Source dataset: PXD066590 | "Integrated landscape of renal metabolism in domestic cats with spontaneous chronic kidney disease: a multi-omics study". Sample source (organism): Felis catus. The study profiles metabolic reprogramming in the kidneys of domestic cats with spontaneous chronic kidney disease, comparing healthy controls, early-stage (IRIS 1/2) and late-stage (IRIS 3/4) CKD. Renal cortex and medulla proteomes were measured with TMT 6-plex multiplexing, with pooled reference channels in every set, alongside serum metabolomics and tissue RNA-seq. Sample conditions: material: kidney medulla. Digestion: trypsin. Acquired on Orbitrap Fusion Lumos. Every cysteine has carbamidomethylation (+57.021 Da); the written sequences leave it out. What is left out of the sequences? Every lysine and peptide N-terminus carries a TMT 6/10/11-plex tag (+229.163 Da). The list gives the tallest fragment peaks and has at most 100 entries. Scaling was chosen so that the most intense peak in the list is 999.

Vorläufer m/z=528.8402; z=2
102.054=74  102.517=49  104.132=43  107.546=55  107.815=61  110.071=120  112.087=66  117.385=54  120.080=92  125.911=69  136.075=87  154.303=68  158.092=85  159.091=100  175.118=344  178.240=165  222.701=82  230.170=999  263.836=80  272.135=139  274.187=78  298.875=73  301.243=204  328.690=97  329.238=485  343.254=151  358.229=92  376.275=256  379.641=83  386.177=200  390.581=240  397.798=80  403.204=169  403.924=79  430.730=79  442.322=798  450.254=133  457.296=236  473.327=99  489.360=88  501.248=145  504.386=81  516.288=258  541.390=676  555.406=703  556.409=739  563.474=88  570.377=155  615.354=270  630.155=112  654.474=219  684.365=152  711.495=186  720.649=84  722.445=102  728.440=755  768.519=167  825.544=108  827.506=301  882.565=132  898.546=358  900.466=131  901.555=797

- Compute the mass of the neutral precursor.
  Mass (neutral) 1055.666 Da, computed as (m/z − 1.00728) × 2.

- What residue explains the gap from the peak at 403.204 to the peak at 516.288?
  A gap of 113.084 fits leucine or isoleucine (L/I), residue mass 113.084.

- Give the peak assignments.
  175.12 (y1 +R) | 403.20 (y5) | 516.29 (y6 +I) | 615.35 (y7 +V) | 728.44 (y8 +L) | 329.24 (b1 +V) | 442.32 (b2 +L) | 541.39 (b3 +V) | 654.47 (b4 +I) | 711.50 (b5 +G) | 768.52 (b6 +G) | 825.54 (b7 +G) | 882.57 (b8 +G) | 158.09 (y1-17) | 272.14 (y3-17) | 386.18 (y5-17) | 301.24 (a1) | 112.09 (imm(R-17)) | 230.17 (cleaved tag)

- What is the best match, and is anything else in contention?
  VLVIGGGGR
Chance of being right: 99%
Alternative assignments: none found

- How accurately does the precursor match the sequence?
  The mass error is +0.4 ppm, as the calculated m/z is 528.8400.

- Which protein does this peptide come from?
  Trifunctional purine biosynthetic protein adenosine-3 (GART, A0ABI7YY15), residues 5 to 13.

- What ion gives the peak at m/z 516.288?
  m/z 516.288: y6, the last 6 residues (IGGGGR), charge 1+.

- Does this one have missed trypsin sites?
  No site was missed.